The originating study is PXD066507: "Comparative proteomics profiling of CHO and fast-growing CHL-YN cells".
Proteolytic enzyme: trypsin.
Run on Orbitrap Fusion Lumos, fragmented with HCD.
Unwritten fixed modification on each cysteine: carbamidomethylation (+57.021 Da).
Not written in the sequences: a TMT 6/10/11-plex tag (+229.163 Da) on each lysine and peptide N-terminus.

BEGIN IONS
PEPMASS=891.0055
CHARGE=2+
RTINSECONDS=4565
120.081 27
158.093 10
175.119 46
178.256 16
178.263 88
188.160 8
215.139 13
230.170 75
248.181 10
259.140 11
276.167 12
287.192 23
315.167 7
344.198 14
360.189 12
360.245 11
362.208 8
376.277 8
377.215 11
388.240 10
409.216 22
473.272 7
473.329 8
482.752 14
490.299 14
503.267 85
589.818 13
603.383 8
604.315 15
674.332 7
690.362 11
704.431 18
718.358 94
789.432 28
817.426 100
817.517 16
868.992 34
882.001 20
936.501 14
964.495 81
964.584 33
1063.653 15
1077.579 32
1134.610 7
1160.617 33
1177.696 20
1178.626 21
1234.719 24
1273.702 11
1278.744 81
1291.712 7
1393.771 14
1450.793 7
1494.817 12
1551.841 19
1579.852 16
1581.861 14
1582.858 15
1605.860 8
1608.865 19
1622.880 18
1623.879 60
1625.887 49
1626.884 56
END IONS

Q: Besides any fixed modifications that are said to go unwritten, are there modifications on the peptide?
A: No, none.

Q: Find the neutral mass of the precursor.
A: The m/z less the proton mass (1.00728), all multiplied by 2, is 1779.996 Da.

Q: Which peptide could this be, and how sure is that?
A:
- GTDTNVFITILTTR (0.99)

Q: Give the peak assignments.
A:
120.081  imm. F
158.093  y1-NH3
175.119  y1
215.139  int IT
230.170  whole tag
259.140  y2-NH3
276.167  y2
287.192  b1
315.167  int TNV
344.198  int FIT-H2O
360.189  y3-NH3
360.245  a2
362.208  int FIT
377.215  y3
388.240  b2
473.272  y4-NH3
490.299  y4
503.267  b3
603.383  y5
604.315  b4
690.362  a5
704.431  y6
718.358  b5
789.432  a6
817.426  b6
817.517  y7
882.001  parent-H2O++
936.501  a7
964.495  b7
964.584  y8
1063.653  y9
1077.579  b8
1160.617  b9-H2O
1177.696  y10
1178.626  b9
1273.702  b10-H2O
1278.744  y11
1291.712  b10
1393.771  y12
1494.817  y13